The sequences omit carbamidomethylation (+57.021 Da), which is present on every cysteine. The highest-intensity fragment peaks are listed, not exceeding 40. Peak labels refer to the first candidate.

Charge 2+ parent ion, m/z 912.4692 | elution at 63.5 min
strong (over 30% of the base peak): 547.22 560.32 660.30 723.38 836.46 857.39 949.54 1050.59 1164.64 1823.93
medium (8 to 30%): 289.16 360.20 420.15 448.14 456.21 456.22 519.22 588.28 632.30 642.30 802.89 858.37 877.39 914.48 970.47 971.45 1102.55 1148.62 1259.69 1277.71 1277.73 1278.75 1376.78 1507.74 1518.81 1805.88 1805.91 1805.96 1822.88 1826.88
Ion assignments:
ion	m/z
y2 +NR	289.16
y3 +A	360.20
y5 +SL	560.32
y6 +Y	723.38
y7 +L	836.46
y8 +I	949.54
y9 +T	1050.59
y10 +N	1164.64
y11 +I	1277.73
y12 +V	1376.78
b5	547.22
b6 +I	660.30
y13-H2O	1518.81
b6-H2O	642.30
b8-H2O	857.39
b8-NH3	858.37
b9-H2O	970.47
b9-NH3	971.45
a5	519.22
parent	1823.93
Ranked matches:
#1 ATDCVINTILYSLANR: almost certain
Calculated mass: 1822.9247 Da | Mass error: -0.5 ppm | Intensity explained: 74% | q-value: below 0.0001 | Observed mass: 1822.924 Da

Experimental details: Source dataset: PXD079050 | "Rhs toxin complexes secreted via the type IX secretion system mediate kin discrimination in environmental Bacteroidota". The sample was obtained from Chryseobacterium nematophagum. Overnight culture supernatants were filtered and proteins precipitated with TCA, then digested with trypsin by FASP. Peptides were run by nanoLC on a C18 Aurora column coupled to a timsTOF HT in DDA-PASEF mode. Sample conditions: material: culture supernatant (secreted proteins); genotype: wild type; time: overnight culture; extract: TCA precipitation. Enzyme: trypsin. MS used: timsTOF HT.